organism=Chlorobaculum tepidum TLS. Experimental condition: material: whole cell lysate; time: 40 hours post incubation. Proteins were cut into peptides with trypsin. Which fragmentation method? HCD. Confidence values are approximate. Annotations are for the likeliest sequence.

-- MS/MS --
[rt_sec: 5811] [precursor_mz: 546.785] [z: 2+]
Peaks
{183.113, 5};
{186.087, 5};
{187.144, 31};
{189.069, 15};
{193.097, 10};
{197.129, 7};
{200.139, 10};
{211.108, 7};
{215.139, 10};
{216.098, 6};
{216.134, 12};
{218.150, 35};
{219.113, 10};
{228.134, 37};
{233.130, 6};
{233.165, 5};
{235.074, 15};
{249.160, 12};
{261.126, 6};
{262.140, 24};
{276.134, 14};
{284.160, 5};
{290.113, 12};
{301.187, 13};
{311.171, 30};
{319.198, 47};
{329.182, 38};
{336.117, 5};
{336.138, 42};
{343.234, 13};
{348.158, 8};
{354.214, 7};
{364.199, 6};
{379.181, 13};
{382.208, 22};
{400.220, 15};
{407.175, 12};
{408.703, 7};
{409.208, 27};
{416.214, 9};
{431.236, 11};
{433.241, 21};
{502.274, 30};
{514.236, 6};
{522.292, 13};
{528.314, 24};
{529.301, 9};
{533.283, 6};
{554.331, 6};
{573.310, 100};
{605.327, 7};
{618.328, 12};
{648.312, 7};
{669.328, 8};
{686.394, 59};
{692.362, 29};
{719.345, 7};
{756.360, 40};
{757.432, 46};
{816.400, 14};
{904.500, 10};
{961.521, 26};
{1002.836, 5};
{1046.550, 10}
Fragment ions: y4 (431.236), y5 (502.274), y6 (573.310), y7 (686.394), y8 (757.432), y9 (904.500), y10 (961.521), b2 (189.069), b3 (336.138), b4 (407.175), a4 (379.181), int. GFA (276.134)
Best candidate: MGFAIAANAAR, very strong
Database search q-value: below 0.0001
Species: Chlorobaculum tepidum
Observed mass: 1091.555 Da
Residues the ladder does not order: N8-R11
Another precursor seems to contribute: DGYSM(ox)IFDK (2+), giving y2 (262.140), b3 (336.117), y3 (409.208), y4 (522.292), y5 (669.328), y6 (756.360)